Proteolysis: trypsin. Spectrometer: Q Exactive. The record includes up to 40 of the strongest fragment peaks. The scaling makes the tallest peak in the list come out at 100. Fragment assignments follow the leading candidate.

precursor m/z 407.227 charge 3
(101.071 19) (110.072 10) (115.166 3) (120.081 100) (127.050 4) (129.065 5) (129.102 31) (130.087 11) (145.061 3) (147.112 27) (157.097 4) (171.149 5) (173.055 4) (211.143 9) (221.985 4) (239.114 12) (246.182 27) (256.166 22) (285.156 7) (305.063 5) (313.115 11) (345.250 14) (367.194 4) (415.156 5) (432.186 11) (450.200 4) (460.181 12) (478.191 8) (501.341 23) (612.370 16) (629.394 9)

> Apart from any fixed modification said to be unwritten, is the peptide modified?
No modification to report.

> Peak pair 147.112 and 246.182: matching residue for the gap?
The gap amounts to 99.070; the matching residue is valine (V) at residue mass 99.068.

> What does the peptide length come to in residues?
12 residues long.

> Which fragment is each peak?
147.11 y1 +K, 246.18 y2 +V, 345.25 y3 +V, 501.34 y5 +GV, 629.39 y6 +Q, 173.06 b2 +DG, 478.19 b5 +TGF, 129.10 y1-H2O, 130.09 y1-NH3, 612.37 y6-NH3, 313.12 b4-H2O, 460.18 b5-H2O, 145.06 a2, 450.20 a5, 157.10 internal GV, 256.17 internal GVV, 285.16 internal QGV, 101.07 Imm-Q, 120.08 Imm-F

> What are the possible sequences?
1. DGTGFIQGVVVK 99%

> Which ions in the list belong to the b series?
b2 and b5.